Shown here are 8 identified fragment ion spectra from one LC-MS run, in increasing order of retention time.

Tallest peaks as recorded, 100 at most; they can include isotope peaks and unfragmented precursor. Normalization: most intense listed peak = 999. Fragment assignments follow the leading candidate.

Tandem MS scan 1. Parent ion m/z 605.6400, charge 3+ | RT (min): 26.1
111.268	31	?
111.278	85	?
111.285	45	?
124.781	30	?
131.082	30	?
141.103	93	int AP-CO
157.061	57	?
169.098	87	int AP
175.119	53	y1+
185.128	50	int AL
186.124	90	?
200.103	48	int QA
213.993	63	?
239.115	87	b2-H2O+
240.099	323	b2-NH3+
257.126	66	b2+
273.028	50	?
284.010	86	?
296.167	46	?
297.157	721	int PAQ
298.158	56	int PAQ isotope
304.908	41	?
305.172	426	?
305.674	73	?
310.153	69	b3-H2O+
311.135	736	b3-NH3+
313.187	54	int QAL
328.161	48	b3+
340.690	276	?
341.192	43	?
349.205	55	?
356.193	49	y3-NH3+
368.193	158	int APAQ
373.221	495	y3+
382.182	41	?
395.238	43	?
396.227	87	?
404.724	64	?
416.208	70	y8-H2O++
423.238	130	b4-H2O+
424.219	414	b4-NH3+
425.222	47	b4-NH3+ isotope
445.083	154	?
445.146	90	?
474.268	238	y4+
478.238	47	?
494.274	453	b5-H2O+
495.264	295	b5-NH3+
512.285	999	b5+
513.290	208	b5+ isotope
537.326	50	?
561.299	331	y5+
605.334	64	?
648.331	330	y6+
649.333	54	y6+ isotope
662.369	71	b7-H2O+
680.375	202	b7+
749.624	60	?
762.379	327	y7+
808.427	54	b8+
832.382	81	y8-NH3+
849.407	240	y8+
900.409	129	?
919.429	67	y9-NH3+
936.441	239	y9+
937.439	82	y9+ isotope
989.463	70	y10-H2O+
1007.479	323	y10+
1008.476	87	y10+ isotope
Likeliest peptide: QQALAPAQASSNSSTPTR
Match probability: 0.99

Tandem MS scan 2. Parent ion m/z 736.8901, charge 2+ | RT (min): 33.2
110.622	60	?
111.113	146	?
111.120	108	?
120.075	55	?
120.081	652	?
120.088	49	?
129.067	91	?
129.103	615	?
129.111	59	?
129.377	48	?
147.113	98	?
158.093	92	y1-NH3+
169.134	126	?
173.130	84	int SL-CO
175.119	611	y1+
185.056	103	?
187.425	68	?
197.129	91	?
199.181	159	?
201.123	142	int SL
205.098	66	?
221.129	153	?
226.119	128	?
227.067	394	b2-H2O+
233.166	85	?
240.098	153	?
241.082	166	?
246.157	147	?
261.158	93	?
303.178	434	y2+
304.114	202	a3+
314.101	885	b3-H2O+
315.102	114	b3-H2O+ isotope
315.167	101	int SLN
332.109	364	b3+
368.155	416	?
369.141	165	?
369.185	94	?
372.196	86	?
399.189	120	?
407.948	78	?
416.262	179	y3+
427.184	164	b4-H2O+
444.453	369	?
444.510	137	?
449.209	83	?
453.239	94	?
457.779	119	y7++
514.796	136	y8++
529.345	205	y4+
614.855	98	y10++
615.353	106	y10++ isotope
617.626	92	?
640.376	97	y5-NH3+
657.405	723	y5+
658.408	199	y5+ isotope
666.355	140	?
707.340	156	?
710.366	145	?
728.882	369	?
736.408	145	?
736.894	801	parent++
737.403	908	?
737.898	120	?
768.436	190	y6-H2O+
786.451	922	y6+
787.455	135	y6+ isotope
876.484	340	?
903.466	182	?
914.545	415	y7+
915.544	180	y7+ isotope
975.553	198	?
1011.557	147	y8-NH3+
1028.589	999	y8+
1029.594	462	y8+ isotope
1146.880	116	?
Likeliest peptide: (ac)-SDSLNKEQLIQR
Match probability: 0.99

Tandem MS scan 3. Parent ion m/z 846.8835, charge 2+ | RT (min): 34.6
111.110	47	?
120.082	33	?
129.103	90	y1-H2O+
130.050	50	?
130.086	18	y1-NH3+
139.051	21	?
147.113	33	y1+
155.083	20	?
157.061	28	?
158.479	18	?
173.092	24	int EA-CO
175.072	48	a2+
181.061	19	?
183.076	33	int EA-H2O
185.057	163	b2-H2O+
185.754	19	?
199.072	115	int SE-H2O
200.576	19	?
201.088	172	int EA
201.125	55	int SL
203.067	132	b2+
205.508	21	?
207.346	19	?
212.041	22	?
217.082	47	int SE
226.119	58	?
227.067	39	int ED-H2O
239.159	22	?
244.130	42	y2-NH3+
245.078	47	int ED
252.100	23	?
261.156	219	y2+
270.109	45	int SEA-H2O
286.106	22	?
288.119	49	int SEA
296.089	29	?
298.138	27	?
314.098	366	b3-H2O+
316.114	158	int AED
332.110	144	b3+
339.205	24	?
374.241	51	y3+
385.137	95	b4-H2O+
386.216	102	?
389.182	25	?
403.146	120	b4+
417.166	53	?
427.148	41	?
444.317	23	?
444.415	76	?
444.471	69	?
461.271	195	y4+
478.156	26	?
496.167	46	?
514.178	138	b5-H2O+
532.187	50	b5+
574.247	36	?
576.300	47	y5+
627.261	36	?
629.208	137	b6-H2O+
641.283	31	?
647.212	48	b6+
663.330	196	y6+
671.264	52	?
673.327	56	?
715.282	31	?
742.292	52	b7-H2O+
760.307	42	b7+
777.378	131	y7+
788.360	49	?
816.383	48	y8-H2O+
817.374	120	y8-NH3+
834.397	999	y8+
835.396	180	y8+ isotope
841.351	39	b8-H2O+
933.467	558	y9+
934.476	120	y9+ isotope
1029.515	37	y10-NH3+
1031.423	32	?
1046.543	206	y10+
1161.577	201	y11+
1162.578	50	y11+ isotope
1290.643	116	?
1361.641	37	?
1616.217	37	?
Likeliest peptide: DSEAEDLVGNSDSLNK
Match probability: 0.99

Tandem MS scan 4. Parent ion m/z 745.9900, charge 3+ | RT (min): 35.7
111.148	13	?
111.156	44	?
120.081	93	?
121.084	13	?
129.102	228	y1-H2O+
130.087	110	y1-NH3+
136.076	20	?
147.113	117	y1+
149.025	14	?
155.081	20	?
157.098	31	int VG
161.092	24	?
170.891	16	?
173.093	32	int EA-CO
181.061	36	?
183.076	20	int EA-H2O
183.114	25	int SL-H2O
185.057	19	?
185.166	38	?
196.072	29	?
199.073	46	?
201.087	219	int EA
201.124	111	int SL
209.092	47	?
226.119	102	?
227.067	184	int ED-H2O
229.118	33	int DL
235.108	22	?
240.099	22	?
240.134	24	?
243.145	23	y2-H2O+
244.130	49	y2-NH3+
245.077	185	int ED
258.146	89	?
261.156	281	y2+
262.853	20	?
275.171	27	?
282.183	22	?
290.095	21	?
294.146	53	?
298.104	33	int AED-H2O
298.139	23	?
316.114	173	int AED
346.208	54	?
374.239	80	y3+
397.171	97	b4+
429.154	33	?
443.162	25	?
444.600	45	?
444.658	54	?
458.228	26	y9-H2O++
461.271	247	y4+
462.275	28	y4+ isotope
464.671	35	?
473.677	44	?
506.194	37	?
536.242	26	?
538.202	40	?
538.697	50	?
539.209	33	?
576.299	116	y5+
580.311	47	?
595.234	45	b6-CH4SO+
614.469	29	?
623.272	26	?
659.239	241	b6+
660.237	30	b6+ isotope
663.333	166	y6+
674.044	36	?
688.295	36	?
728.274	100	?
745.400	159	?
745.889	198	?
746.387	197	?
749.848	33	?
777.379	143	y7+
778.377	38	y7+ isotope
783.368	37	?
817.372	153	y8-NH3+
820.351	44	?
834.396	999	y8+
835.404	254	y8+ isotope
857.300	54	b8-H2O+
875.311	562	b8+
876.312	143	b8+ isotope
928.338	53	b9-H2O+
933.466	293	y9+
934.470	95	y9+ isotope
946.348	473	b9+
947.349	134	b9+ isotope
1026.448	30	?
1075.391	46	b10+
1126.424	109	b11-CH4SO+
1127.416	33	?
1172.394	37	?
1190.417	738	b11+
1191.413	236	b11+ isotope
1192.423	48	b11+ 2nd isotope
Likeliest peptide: PPSDM(ox)DSEAEDLVGNSDSLNK
Match probability: 0.99

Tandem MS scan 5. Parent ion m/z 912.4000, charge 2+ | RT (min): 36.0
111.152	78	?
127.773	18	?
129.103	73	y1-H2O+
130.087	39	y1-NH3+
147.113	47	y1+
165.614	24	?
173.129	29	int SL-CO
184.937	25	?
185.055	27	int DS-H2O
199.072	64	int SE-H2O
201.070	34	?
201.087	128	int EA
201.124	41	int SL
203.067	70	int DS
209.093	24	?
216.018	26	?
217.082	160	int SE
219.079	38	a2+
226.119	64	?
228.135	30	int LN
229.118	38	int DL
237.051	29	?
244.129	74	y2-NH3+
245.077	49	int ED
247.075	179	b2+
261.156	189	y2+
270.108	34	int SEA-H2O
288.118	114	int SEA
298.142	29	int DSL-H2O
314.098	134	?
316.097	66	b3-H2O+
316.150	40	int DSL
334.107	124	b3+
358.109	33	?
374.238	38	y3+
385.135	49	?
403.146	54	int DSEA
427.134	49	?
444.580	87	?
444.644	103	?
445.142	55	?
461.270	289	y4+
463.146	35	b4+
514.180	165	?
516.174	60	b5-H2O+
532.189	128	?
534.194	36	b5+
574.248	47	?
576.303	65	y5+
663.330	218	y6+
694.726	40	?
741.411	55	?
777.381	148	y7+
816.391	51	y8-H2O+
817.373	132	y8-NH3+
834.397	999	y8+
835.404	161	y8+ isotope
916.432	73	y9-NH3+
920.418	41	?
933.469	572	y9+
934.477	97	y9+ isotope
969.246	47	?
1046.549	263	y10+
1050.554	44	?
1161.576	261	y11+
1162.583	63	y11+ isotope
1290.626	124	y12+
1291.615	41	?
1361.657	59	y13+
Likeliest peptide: MDSEAEDLVGNSDSLNK
Match probability: 0.99

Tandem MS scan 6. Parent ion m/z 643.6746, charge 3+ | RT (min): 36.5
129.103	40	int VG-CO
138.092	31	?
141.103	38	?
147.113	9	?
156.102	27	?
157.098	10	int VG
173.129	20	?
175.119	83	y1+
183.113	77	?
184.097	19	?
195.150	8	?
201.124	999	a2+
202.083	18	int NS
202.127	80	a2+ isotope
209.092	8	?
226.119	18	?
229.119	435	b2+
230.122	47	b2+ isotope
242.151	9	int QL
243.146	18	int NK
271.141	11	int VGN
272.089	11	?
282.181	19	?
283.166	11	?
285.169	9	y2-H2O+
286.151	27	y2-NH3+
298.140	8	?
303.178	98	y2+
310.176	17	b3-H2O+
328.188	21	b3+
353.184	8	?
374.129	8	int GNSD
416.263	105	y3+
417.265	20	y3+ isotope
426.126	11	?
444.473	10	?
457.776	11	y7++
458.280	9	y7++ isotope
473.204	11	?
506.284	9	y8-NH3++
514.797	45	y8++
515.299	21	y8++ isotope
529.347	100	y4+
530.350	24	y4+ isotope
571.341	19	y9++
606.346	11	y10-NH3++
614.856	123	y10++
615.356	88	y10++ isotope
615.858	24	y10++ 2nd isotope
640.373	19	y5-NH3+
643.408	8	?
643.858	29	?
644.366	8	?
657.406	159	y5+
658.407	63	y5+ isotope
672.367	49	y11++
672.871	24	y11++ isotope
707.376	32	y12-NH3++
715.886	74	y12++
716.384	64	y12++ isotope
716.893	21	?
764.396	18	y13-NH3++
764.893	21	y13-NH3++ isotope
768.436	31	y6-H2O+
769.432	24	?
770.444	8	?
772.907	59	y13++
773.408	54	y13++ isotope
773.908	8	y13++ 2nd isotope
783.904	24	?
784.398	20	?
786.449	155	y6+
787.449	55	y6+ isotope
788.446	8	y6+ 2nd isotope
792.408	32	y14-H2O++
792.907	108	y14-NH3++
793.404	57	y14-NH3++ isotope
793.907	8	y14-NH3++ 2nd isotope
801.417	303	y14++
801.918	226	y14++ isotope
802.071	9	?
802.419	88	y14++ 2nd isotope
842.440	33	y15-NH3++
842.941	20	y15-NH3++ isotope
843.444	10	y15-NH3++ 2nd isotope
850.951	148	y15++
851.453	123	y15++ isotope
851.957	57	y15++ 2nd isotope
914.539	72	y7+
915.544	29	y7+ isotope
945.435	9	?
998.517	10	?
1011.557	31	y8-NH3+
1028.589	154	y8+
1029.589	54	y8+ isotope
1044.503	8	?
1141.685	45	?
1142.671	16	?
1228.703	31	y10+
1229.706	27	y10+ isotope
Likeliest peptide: DLVGNSDSLNKEQLIQR
Match probability: 0.99

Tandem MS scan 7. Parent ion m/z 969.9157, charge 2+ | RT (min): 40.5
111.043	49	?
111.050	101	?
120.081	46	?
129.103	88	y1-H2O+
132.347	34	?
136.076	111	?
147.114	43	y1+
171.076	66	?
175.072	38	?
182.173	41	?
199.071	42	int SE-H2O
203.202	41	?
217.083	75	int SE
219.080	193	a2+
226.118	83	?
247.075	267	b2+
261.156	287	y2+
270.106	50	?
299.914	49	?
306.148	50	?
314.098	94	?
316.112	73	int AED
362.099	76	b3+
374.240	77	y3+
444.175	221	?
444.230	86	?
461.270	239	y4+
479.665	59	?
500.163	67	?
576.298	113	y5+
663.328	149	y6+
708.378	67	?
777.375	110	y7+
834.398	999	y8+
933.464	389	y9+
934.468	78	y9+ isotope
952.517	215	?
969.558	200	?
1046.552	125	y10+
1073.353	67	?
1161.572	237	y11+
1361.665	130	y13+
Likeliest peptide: DMDSEAEDLVGNSDSLNK
Match probability: 0.99

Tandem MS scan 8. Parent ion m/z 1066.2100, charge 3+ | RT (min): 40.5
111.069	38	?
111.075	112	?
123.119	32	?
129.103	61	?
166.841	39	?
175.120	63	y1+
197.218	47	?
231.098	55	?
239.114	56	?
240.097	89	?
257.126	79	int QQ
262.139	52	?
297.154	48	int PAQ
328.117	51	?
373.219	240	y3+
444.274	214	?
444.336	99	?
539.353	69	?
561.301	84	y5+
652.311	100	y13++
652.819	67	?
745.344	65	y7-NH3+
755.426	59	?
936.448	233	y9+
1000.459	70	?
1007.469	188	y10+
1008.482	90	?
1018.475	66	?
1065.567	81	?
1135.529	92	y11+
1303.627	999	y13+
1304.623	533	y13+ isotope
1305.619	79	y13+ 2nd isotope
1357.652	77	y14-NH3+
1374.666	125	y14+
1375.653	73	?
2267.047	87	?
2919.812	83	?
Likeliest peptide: (ac)-KQKISEEQQQLQQALAPAQASSNSSTPTR
Match probability: 0.90

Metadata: The analysed material came from Homo sapiens. Spectra were acquired by HCD fragmentation.